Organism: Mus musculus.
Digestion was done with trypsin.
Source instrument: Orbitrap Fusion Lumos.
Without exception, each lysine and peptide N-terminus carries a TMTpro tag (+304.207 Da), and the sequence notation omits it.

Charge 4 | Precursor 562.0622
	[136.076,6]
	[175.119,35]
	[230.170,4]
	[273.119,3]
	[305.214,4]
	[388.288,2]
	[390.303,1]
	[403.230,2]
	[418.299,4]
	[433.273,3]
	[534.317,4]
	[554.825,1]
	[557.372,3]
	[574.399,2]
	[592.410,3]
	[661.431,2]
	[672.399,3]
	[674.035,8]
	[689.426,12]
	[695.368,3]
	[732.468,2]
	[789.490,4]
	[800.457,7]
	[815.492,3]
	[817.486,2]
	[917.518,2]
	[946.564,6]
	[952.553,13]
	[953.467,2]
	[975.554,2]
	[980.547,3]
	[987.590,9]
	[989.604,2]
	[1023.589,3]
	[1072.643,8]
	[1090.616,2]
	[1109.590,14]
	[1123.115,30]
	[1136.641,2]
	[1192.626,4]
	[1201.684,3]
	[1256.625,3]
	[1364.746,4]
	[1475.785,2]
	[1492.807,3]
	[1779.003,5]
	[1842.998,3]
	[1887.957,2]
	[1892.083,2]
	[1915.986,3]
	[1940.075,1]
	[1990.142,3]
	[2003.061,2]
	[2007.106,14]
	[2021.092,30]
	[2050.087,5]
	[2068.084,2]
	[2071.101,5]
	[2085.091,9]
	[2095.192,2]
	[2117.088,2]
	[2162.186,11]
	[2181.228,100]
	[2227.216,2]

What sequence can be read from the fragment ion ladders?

Taking the precursor at m/z 562.0622 with its charge of 4+, we get a neutral mass of 2244.220 Da.

y ions, from the C-terminus, starting at water plus a proton (19.018):
y1 175.119: +156.101 = R
y3 403.230: +228.111 = a gap (could be D + L/I, or E + V, or M + P, in either order)
y? 989.604: +586.374 = an unread stretch
y? 1136.641: +147.037 = M(+15.99)
From: last y ion; to: whole peptide (MH+); difference: 1108.59 = an unread stretch

Reading from the N-terminal end, the b series starts at a proton (1.007):
b1 418.299: +417.292 = L/I with the terminal +304.21
b2 574.399: +156.100 = R
b3 689.426: +115.027 = D
b4 817.486: +128.060 = Q
b5 980.547: +163.061 = Y
b6 1109.590: +129.043 = E
b7 1256.625: +147.035 = M(+15.99)
b? 1842.998: +586.373 = an unread stretch
b? 2071.101: +228.103 = a gap (could be D + L/I, or E + V, or M + P, or N + N, in either order)
What is left from the last b ion to MH+ less water: 156.12 = R

Combined: LRDQYEM[+15.9949][586.373 Da][228.103 Da]R. These steps give only the mass of each gap. Each L may be isoleucine.

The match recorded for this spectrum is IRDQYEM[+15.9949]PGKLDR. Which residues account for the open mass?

586.373 = PGK[+304.2071] (calculated 586.376)
228.103 = LD (calculated 228.111)
Peptide mass: 2244.218 Da (calculated).

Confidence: 0.99
Ions assigned: y1 at 175.119 | y3 at 403.230 | y6 at 989.604 | y7 at 1136.641 | b1 at 418.299 | b2 at 574.399 | b3 at 689.426 | b4 at 817.486 | b5 at 980.547 | b6 at 1109.590 | b7 at 1256.625 | b10 at 1842.998 | b12 at 2071.101 | y2-NH3 at 273.119 | y7-CH4SO at 1072.643 | y8-CH4SO at 1201.684 | y9-CH4SO at 1364.746 | y10-CH4SO at 1492.807 | b2-NH3 at 557.372 | b3-NH3 at 672.399 | b4-NH3 at 800.457 | b7-CH4SO at 1192.626 | b10-CH4SO at 1779.003 | b11-CH4SO at 1892.083 | b12-CH4SO at 2007.106 | a1 at 390.303 | a3 at 661.431 | a4 at 789.490 | a5 at 952.553 | precursor++ at 1123.115 | int(PGKLD) at 815.492 | imm. Y at 136.076 | whole tag at 305.214